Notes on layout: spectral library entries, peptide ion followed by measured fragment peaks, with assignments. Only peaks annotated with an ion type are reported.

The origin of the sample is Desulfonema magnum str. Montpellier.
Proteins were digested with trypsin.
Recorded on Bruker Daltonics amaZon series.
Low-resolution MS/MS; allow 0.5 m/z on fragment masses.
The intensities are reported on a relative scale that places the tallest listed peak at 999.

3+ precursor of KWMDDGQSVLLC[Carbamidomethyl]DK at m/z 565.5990
262.0/38 y2; 417.7/165 y7++; 422.2/226 y3; 465.6/108 b8-H2O++; 474.7/76 b8++; 510.4/43 y9++; 515.2/354 b9-H2O++; 524.2/202 b9++; 535.3/403 y4; 559.7/999 parent-H2O+++;
561.4/34 b4; 580.7/248 b10++; 637.4/462 b11++; 648.4/520 y5; 733.2/39 b6; 747.3/37 y6; 834.5/35 y7; 948.4/47 b8; 1255.7/146 b11-H2O
How sure: 0.99

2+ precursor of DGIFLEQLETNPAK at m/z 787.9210
315.2/649 y3; 429.3/397 y4; 530.5/225 y5; 546.3/98 b5; 657.4/96 b6-H2O; 659.3/241 y6; 675.3/197 b6; 730.3/114 y13++; 779.4/999 parent-H2O++; 899.4/120 b8-NH3;
916.5/178 b8; 1027.6/82 b9-H2O; 1045.6/111 b9; 1289.9/97 y11
How sure: 0.99

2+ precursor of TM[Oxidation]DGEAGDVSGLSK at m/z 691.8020
234.1/332 y2; 421.1/124 b4; 473.4/280 y5-H2O; 491.3/271 y5; 532.2/133 b5-H2O; 550.1/139 b5; 590.4/201 y6; 705.5/311 y7; 762.5/999 y8; 793.3/269 b8;
833.5/614 y9; 892.5/301 b9; 962.7/354 y10; 1019.6/201 y11; 1134.6/321 y12; 1135.7/199 y12 iso1
How sure: 0.99

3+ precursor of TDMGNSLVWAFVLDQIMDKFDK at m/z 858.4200
217.0/229 b2; 405.1/63 b4; 501.2/55 b5-H2O; 502.2/73 b5-NH3; 519.2/47 b5; 537.3/194 y4; 570.3/124 y9++; 606.3/63 b6; 719.4/50 b7; 780.5/161 y20-H2O+++;
785.9/156 y13++; 928.0/351 y15++; 1104.7/59 y19-H2O++; 1222.5/58 b11; 1756.0/483 y14; 1968.2/999 y16; 2055.2/962 y17; 2169.1/507 y18
How sure: 0.99